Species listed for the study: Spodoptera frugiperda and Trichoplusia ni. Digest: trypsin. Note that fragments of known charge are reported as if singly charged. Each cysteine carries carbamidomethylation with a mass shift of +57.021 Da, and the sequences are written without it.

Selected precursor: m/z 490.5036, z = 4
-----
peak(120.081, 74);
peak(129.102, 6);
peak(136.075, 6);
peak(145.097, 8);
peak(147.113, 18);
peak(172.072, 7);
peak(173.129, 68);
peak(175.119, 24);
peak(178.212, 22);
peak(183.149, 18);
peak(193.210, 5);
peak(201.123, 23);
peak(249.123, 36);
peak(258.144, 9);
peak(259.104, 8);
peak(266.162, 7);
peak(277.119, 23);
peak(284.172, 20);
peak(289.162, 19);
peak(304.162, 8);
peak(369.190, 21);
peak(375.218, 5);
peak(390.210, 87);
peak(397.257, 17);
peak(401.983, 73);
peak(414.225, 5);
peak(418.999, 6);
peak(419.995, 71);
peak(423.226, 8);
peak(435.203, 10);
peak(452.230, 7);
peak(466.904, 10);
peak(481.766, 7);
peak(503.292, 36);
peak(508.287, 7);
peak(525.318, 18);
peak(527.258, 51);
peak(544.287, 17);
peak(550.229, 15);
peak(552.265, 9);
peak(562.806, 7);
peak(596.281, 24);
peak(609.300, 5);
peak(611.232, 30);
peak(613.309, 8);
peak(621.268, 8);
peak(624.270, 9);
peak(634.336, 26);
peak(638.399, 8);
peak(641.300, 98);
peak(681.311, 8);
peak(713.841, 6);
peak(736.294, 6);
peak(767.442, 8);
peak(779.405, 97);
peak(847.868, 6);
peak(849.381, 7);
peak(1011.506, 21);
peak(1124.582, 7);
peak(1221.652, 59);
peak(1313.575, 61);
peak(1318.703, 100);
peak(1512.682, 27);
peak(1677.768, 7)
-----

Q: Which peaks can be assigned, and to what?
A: 147.113: y1, 284.172: y2, 397.257: y3, 525.318: y4, 638.399: y5, 767.442: y6, 1011.506: y8, 562.806: y9^2+, 1221.652: y10, 1318.703: y11, 369.190: b3, 527.258: b5, 641.300: b6, 129.102: y1-H2O, 266.162: y2-H2O, 508.287: y4-NH3, 375.218: y6-H2O^2+, 452.230: b4-H2O, 624.270: b6-NH3, 613.309: a6, 423.226: PPLD internal, 552.265: PPLDE internal, 681.311: PPLDEE internal

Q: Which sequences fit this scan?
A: RPDTGNPPLDEELQIHK
Confidence: near certain

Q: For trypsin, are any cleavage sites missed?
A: None present.

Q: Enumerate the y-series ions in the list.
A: y1, y2, y3, y4, y5, y6, y8, y9, y10 and y11.